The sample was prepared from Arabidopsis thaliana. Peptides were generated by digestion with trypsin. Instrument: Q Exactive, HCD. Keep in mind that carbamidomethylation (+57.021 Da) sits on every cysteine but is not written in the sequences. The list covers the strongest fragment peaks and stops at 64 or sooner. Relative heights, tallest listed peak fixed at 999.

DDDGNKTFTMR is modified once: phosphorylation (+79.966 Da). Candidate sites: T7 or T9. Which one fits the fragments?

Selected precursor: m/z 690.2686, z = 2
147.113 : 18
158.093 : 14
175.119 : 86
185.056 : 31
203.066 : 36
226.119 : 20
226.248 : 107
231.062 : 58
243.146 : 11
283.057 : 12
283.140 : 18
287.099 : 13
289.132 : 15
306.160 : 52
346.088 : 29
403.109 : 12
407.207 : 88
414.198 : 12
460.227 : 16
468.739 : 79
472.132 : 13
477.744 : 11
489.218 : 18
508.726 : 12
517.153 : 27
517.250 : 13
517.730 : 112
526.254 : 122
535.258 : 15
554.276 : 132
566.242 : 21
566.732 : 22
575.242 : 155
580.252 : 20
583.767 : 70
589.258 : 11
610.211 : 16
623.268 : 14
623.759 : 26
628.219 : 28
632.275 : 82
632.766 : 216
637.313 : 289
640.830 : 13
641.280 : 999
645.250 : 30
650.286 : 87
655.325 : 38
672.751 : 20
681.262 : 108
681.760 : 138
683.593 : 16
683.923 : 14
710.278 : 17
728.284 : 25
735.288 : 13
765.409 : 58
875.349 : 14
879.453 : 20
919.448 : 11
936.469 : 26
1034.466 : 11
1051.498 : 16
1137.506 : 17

Ion evidence (y3 at 407.207 and y4 at 554.276) fits T7, not T9. The modification lies on T7, hence DDDGNKT(+79.97)FTMR.

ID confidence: 0.99
Peak assignments:
158.093  y1-NH3
175.119  y1
203.066  a2
231.062  b2
243.146  int NK
287.099  int DGN
289.132  y2-NH3
306.160  y2
346.088  b3
403.109  b4
407.207  y3
468.739  y8-H3PO4++
489.218  y7++
508.726  y8-H2O++
517.153  b5
517.730  y8++
526.254  y9-H3PO4++
554.276  y4
566.242  y9-H2O++
566.732  y9-NH3++
575.242  y9++
583.767  y10-H3PO4++
628.219  b6-NH3
637.313  y5-H3PO4
641.280  p-H3PO4++
645.250  b6
681.262  p-H2O++
681.760  p-NH3++
728.284  b7-H3PO4
735.288  y5
765.409  y6-H3PO4
875.349  b8-H3PO4
879.453  y7-H3PO4
936.469  y8-H3PO4
1051.498  y9-H3PO4